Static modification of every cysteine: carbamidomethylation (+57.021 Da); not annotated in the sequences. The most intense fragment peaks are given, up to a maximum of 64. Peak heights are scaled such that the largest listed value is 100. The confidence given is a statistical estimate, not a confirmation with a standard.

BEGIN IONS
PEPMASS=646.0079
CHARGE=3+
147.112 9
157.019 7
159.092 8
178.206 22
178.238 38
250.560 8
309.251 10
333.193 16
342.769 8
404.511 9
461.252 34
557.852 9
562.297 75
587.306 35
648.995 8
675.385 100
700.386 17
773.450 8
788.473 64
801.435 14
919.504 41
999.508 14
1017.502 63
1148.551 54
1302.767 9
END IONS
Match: KLETDLTSEMLLTGAWK (prob. 99%)
Chemical formula: C86H142N20O28S; Calculated monoisotopic mass: 1935.0023 Da; Mass error: -0.2 ppm; Explained intensity: 80%; Bond coverage: 10 of 16
Peak assignments: 147.112 y1; 333.193 y2; 461.252 y4; 562.297 y5; 675.385 y6; 788.473 y7; 919.504 y8; 587.306 b5; 700.386 b6; 801.435 b7; 1017.502 b9; 1148.551 b10; 999.508 b9-H2O; 159.092 immonium W

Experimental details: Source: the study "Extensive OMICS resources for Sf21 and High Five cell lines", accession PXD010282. Species in the dataset: Spodoptera frugiperda and Trichoplusia ni. Experimental condition: strain: High Five; material: cells; extract: tryptic peptides, high pH reversed-phase prefractionated; method: MaxQuant Andromeda peak list, HCD FTMS. The digest was prepared with trypsin. Charge deconvolution was applied to those fragments whose charge was readable.